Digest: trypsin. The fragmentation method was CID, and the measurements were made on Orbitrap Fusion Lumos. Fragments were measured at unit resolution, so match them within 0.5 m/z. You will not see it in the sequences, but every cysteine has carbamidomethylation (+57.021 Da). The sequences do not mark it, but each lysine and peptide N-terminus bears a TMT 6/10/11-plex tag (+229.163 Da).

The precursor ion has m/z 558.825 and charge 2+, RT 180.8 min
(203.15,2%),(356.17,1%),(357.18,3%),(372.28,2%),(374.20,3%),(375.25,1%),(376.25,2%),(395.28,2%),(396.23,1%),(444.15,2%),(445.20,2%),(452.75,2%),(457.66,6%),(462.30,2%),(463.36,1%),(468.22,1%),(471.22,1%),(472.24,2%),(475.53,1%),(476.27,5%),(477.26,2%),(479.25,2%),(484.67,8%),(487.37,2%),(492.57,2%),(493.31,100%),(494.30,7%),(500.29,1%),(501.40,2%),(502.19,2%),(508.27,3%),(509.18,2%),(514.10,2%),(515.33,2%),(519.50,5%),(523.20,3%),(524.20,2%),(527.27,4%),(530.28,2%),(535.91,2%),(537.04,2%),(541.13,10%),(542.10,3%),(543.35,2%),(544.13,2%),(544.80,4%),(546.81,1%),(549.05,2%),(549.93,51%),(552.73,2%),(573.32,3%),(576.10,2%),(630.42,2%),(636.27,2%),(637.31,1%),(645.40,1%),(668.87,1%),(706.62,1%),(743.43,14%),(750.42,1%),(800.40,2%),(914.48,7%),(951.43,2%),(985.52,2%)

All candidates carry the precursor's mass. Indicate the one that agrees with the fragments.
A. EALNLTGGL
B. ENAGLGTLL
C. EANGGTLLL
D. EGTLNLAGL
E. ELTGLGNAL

E, peptide ELTGLGNAL. The counts of b and y ions that match are 2 for A, 3 for B, 3 for C, 3 for D and 12 for E.

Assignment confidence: 99%
Identified fragments: 357.18 y4-17, 374.20 y4, 375.25 y4 M+1, 487.37 y5, 527.27 y6-17, 549.93 parent-18^2+, 573.32 b3, 743.43 b5, 914.48 b7, 985.52 b8